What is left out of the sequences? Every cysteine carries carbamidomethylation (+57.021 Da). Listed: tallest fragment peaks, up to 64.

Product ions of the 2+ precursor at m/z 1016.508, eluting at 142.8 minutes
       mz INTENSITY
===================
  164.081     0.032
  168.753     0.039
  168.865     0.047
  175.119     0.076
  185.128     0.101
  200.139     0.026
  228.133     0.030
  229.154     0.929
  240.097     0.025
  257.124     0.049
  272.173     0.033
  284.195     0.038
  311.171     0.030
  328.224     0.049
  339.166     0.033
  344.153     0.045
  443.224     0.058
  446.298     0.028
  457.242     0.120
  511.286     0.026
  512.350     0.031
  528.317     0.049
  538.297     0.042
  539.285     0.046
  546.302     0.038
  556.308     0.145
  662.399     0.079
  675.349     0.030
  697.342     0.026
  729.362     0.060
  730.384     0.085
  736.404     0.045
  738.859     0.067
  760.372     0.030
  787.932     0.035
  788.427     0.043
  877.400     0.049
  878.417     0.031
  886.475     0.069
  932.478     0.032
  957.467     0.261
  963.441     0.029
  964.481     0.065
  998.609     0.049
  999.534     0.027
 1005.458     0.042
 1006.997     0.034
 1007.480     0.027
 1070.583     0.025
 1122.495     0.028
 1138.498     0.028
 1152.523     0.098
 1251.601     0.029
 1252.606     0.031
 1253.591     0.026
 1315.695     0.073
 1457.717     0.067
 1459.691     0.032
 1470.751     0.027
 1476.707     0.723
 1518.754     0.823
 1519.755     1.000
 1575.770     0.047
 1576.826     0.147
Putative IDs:
#1 LSQQVPQVFQSEDSGNIR (good, 90%)
Molecular formula: C86H138N26O31; Calculated mass: 2031.0021 Da; Explained intensity: 26%; Cleavages seen: 8 of 17; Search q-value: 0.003; Observed mass: 2031.001 Da
Peak labels:
- 1476.707: y13
- 556.308: b5
- 457.242: b4
- 1152.523: y10
- 175.119: y1
- 738.859: y13²⁺
- 443.224: int SQQV
- 877.400: y8
- 528.317: a5
- 1575.770: y14
- 539.285: b5-NH3
- 538.297: b5-H2O
- 1005.458: y9
- 546.302: y5
- 1459.691: y13-NH3
- 1252.606: y11+i
- 311.171: b3-H2O
- 1251.601: y11

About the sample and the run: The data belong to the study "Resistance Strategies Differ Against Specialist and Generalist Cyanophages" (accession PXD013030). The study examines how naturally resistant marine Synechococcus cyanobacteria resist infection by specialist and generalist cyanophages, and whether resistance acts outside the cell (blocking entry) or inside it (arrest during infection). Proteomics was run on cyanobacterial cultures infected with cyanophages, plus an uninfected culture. The sample: organism: Synechococcus; treatment: cyanophage infection. Protease: trypsin. Precursors were fragmented using HCD; instrument: Q Exactive.